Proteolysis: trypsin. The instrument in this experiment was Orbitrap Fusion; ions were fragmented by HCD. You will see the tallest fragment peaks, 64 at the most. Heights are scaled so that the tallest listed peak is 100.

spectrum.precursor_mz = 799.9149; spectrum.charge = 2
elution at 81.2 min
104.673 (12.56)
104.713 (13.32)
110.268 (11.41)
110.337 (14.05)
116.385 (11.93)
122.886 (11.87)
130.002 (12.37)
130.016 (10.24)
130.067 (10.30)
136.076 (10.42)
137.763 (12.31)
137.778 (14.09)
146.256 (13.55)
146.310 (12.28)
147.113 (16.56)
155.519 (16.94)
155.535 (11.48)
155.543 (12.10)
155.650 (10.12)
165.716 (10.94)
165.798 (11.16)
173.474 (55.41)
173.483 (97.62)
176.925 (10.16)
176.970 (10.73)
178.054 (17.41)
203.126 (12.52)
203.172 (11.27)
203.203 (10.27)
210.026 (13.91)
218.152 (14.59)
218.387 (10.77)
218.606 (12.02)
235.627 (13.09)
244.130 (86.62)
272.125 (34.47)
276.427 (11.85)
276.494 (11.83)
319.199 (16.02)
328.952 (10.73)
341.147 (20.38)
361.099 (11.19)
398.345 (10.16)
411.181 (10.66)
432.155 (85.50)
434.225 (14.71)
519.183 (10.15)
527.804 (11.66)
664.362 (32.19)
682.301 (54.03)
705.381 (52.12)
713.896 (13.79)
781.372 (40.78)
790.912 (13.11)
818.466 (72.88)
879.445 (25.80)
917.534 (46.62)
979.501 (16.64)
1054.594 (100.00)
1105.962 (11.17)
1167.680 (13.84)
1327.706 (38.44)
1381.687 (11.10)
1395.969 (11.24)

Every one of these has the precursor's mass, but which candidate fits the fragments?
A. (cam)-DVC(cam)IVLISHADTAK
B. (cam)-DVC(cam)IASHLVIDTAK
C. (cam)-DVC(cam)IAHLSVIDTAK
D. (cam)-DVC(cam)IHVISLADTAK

D; (cam)-DVC(cam)IHVISLADTAK. Matches among the b and y ions: 13 for A, 13 for B, 13 for C and 18 for D.

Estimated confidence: 85%
Assignments: y(10) (1054.594); a(2) (244.130); b(3) (432.155); y(8) (818.466); b(5) (682.301); y(7) (705.381); y(9) (917.534); b(6) (781.372); y(12) (1327.706); b(2) (272.125); y(12)^2 (664.362); y(1) (147.113); y(3) (319.199); y(4) (434.225); y(2) (218.152); y(11) (1167.680); y(13)^2 (713.896); precursor-H2O^2 (790.912); y(10)^2 (527.804); b(12) (1381.687); int(C(cam)IH) (411.181)